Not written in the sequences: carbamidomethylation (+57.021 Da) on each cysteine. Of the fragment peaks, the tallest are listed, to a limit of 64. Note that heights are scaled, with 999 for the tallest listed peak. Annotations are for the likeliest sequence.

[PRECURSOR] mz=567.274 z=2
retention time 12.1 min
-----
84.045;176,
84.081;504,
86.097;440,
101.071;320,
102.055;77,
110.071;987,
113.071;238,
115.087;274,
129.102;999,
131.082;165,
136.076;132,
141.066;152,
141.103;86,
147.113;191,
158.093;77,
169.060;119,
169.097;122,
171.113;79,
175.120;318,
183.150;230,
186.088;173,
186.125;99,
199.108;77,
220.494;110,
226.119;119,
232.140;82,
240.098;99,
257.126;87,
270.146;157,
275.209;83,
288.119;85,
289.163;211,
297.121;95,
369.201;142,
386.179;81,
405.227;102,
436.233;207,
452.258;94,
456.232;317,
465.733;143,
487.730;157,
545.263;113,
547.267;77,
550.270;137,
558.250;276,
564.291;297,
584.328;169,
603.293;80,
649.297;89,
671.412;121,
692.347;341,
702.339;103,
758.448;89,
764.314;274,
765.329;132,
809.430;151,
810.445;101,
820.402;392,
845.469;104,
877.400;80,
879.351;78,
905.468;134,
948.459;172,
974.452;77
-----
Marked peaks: y1+ 175.120; y2+ 289.163; y3+ 436.233; y4+ 564.291; y5+ 692.347; y6+ 820.402; y7+ 948.459; b2+ 186.088; y4-NH3+ 547.267; b2-NH3+ 169.060; b3-NH3+ 297.121; a2+ 158.093; imm Q-NH3 84.045; imm Q 101.071
Peptide call: ANQQQQFNR
Confidence in the match: 99%
Modifications: none | Chemical formula: C46H72N18O16 | Explained intensity: 25% | Backbone bonds with an ion: 7 of 8 | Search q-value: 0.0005 | Protein match: Spectrin alpha chain, non-erythrocytic 1 (SPTAN1, Q13813) | Species: Homo sapiens | Observed mass: 1132.533 Da | Termini: one end was not made by the enzyme

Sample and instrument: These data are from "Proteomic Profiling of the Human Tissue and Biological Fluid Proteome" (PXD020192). Derived from Homo sapiens. Conditions of this sample: material: frontal cortex; clinical group: normal. Digestion enzyme: trypsin. Fragment spectra were generated by HCD and measured on Q Exactive HF.